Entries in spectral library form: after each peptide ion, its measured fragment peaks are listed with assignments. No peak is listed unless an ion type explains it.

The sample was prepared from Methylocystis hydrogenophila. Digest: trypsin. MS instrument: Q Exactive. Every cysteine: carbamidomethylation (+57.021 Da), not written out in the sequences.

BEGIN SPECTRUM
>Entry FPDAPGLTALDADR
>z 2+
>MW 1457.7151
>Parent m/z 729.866
m/z	intensità	assegnazione
120.081	414	imm(F)
175.119	191	y1
187.144	151	internal LT-CO
213.087	240	internal PD
215.139	61	internal LT
217.134	146	a2
245.129	81	b2
284.124	350	internal PDA
360.155	290	b3
361.187	122	y3
403.198	220	a4
431.193	253	b4
476.210	54	y4
514.774	197	y10++
550.289	78	y11++
589.293	69	y5
656.331	181	y13++
660.333	98	y6
720.861	65	parent-H2O++
761.378	194	y7
857.442	74	y8-NH3
931.484	149	y9
1028.537	999	y10
1099.575	140	y11
1214.601	200	y12
END SPECTRUM
Reliability: almost certain

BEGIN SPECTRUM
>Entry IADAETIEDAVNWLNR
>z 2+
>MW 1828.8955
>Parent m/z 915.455
m/z	intensità	assegnazione
157.134	105	a2
175.119	166	y1
185.128	137	b2
187.072	129	internal AD
201.087	99	internal AE
289.161	167	y2
300.155	344	b3
316.115	141	internal DAE
371.194	105	b4
387.148	158	internal ADAE
402.246	170	y3
500.230	82	b5
583.273	261	b6-H2O
588.326	197	y4
601.280	158	b6
702.369	360	y5
801.436	256	y6
872.477	319	y7
987.500	425	y8
1116.545	999	y9
1229.628	485	y10
1330.677	606	y11
1459.718	248	y12
1460.712	250	y12 isotope
1645.785	110	y14
END SPECTRUM
Reliability: almost certain

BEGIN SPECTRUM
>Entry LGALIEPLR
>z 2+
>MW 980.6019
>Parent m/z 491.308
m/z	intensità	assegnazione
70.066	101	imm(P)
84.045	58	imm(E-H2O)
86.097	999	imm(L/I)
102.055	99	imm(E)
143.118	49	a2
171.113	294	b2
175.119	121	y1
242.150	330	b3
327.239	112	a4
355.234	85	b4
385.256	182	y3
514.298	254	y4
627.383	388	y5
740.467	159	y6
868.526	240	y8
END SPECTRUM
Reliability: almost certain